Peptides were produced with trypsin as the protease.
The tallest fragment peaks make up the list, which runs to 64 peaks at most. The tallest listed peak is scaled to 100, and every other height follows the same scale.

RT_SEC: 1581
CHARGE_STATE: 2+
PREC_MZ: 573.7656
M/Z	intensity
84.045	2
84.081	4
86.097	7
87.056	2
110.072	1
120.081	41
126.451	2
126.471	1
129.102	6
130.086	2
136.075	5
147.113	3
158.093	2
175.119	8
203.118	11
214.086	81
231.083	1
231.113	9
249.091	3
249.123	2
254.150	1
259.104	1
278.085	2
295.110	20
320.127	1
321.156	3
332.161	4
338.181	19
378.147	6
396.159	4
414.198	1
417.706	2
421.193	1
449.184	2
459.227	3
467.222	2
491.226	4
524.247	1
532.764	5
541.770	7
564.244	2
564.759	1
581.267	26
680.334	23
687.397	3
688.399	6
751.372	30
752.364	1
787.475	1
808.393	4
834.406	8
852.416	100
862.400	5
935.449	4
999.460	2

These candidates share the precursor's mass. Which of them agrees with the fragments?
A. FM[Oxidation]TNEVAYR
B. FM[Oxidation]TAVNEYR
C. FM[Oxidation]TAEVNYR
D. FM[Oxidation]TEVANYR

FM[Oxidation]TAVNEYR, option B.

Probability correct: 99%
Ion assignments: 852.416: y7 | 120.081: imm. F | 751.372: y6 | 581.267: y4 | 680.334: y5 | 295.110: b2 | 338.181: y2 | 231.113: b2-CH4SO | 834.406: y7-H2O | 175.119: y1 | 541.770: prec-CH4SO^2+ | 378.147: b3-H2O | 136.075: imm. Y | 396.159: b3 | 332.161: y5-NH3^2+ | 491.226: y8-H2O^2+ | 249.091: internal M[Oxidation]T | 321.156: y2-NH3 | 467.222: y3 | 84.045: imm. E-H2O | 417.706: y7-H2O^2+ | 449.184: b4-H2O | 564.244: y4-NH3 | 999.460: y8 | 158.093: y1-NH3 | 87.056: imm. N | 320.127: internal M[Oxidation]TA | 564.759: prec-H2O^2+ | 414.198: internal AVNE